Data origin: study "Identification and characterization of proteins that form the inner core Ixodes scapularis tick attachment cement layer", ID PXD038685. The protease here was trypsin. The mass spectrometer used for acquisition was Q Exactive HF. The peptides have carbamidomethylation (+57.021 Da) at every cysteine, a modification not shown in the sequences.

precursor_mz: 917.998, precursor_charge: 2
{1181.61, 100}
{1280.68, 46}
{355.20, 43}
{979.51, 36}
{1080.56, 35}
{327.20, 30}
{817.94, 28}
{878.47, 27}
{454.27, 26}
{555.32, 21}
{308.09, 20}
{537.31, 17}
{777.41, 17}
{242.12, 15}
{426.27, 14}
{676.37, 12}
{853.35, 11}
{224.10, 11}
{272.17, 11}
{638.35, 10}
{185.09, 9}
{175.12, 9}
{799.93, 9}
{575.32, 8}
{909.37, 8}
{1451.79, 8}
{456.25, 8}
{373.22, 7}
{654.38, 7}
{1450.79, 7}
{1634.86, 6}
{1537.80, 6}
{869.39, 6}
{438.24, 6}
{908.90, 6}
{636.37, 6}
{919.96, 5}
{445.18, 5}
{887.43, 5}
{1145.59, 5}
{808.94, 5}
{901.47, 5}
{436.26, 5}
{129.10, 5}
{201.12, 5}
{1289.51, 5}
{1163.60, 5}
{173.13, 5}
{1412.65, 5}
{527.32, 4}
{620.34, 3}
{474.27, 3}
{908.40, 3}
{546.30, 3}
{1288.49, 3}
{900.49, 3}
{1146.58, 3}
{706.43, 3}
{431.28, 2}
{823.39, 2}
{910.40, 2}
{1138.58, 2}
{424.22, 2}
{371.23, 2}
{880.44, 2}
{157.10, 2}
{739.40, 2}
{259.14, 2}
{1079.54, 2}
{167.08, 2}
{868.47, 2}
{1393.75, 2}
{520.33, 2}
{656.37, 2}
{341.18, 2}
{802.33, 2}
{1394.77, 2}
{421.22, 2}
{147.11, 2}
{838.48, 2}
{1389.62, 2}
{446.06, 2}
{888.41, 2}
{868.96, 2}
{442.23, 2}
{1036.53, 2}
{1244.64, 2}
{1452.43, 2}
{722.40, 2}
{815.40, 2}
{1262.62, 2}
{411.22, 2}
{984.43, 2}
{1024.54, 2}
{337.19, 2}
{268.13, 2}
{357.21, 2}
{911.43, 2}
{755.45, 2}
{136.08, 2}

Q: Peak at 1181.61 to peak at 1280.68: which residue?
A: The observed gap, 99.07, agrees with the residue mass of valine (V), 99.07.

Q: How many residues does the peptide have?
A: Length: 18 residues.

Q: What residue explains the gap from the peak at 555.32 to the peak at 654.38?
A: The spacing comes out at 99.06. That corresponds to valine (V), residue mass 99.07.

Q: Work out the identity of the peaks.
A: 175.12 = y1 | 272.17 = y2 | 373.22 = y3 | 474.27 = y4 | 575.32 = y5 | 676.37 = y6 | 777.41 = y7 | 878.47 = y8 | 979.51 = y9 | 1080.56 = y10 | 1181.61 = y11 | 1280.68 = y12 | 1393.75 = y13 | 1450.79 = y14 | 1537.80 = y15 | 1634.86 = y16 | 817.94 = y16 2+ | 868.47 = y17 2+ | 201.12 = b2 | 442.23 = b5 | 555.32 = b6 | 654.38 = b7 | 755.45 = b8 | 1163.60 = y11-H2O | 808.94 = y16-H2O 2+ | 424.22 = b5-H2O | 537.31 = b6-H2O | 636.37 = b7-H2O | 838.48 = b9-H2O | 173.13 = a2 | 527.32 = a6 | 157.10 = int PS-CO | 167.08 = int PS-H2O | 185.09 = int PS | 224.10 = int PSG-H2O | 242.12 = int PSG | 355.20 = int PSGL | 371.23 = int GLVT | 454.27 = int PSGLV | 1451.79 = y14 M+1

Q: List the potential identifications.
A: VTPSGLVTTTTTTTTTPR
How sure: 0.99
Not ruled out: -

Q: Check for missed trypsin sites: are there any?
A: None present.